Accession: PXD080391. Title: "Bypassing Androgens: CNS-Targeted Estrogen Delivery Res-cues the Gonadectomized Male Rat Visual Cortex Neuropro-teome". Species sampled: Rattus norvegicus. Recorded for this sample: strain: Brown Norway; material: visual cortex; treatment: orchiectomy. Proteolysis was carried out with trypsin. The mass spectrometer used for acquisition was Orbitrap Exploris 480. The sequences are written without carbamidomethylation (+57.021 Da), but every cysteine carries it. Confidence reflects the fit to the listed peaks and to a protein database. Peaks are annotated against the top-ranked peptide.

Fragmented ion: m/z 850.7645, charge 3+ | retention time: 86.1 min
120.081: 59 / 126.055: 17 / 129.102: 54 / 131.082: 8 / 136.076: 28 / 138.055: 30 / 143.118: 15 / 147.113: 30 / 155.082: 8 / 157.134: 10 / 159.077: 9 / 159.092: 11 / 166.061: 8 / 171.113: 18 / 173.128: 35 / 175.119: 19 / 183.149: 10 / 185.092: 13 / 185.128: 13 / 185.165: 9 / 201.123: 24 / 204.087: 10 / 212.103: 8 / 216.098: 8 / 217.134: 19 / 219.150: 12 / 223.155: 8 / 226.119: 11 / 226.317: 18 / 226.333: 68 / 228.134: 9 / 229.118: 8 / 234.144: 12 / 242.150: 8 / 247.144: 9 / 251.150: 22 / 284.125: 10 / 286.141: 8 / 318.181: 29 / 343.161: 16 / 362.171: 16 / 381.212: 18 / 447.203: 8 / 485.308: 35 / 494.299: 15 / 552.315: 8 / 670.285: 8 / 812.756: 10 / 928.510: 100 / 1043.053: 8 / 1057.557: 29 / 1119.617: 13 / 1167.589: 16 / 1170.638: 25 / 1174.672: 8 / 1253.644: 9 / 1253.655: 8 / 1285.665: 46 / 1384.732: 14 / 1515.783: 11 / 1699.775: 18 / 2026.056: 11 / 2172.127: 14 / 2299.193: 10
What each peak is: 120.081 immonium F; 129.102 y1-H2O; 147.113 y1; 381.212 y3; 1167.589 y10; 343.161 b4-H2O; 494.299 y4; 2172.127 y19-H2O; 234.144 y2; 159.077 b2; 131.082 a2
Proposed sequence: SATTPVNQIQETISNNCVVIFSK (0.90)
Modified residues: only the fixed ones | Precursor error: -3.1 ppm | Protein's organism: Rattus norvegicus